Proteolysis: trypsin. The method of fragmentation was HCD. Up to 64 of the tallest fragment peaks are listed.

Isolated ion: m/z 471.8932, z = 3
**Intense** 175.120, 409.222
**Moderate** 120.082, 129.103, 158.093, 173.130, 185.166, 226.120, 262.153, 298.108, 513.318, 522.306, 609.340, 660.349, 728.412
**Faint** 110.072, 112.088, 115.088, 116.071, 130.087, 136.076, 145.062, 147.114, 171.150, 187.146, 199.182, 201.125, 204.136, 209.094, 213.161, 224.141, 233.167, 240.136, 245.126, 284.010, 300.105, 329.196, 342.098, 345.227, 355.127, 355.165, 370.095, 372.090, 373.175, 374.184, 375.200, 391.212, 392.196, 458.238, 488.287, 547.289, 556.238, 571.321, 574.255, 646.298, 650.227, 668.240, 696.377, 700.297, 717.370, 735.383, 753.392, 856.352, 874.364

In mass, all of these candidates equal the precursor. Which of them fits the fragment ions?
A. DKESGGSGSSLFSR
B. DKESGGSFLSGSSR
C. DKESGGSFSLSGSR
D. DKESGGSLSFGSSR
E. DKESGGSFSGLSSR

A = DKESGGSGSSLFSR. Matched b and y fragment ions: 9 for A, 5 for B, 5 for C, 5 for D and 5 for E.

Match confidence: very high, 98%
Assignments:
112.09: imm(R-NH3)
120.08: imm(F)
145.06: int. SG
158.09: y1-NH3
173.13: int. SL-CO
175.12: y1
201.13: int. SL
226.12: b2-H2O
245.13: y2-NH3
262.15: y2
355.17: b3-H2O
373.18: b3
391.21: y3-H2O
392.20: y3-NH3
409.22: y3
522.31: y4
556.24: b6-H2O
574.26: b6
609.34: y5
696.38: y6
700.30: b8-H2O
735.38: y7-H2O
753.39: y7
874.36: b10-H2O